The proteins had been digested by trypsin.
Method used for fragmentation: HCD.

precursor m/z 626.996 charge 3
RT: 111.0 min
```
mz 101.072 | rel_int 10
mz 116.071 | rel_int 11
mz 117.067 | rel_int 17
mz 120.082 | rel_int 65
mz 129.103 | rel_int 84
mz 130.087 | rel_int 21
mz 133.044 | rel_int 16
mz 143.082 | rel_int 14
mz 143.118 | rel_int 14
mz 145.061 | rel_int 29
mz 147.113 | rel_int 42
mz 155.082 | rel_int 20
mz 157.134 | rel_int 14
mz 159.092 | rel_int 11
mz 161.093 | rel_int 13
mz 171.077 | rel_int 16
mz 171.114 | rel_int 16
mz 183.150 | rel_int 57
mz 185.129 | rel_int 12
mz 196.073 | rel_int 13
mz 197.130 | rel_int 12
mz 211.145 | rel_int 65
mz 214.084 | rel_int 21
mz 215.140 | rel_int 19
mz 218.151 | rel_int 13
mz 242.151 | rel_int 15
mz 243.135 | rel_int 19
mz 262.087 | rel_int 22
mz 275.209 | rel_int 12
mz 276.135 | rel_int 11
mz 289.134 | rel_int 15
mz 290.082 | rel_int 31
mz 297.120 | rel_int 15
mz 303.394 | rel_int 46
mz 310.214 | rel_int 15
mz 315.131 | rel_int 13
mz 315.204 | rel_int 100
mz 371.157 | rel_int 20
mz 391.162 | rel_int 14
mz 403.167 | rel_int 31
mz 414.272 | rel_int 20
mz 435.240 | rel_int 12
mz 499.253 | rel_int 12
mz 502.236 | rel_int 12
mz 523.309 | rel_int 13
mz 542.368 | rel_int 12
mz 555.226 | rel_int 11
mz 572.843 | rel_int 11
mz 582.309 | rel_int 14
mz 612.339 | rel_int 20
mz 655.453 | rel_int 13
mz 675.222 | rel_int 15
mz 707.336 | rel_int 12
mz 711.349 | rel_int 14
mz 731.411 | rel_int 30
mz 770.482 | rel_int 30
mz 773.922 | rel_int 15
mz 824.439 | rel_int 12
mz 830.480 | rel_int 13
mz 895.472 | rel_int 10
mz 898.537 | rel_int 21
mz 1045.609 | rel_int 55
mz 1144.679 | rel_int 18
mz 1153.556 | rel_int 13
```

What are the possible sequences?
GSSTC[+57.0215]ELVFQDLKVPAK
Probability correct: 99%
Alternative assignments: nothing close

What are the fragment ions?
147.113 = y1, 218.151 = y2, 315.204 = y3, 414.272 = y4, 542.368 = y5, 655.453 = y6, 770.482 = y7, 898.537 = y8, 1045.609 = y9, 523.309 = y9++, 1144.679 = y10, 572.843 = y10++, 773.922 = y13++, 824.439 = y14++, 145.061 = b2, 129.103 = y1-H2O, 130.087 = y1-NH3, 214.084 = b3-H2O, 315.131 = b4-H2O, 117.067 = a2, 391.162 = FQD internal, 403.167 = C[+57.0215]EL internal, 502.236 = C[+57.0215]ELV internal, 101.072 = Q immonium, 120.082 = F immonium, 133.044 = C(cam) immonium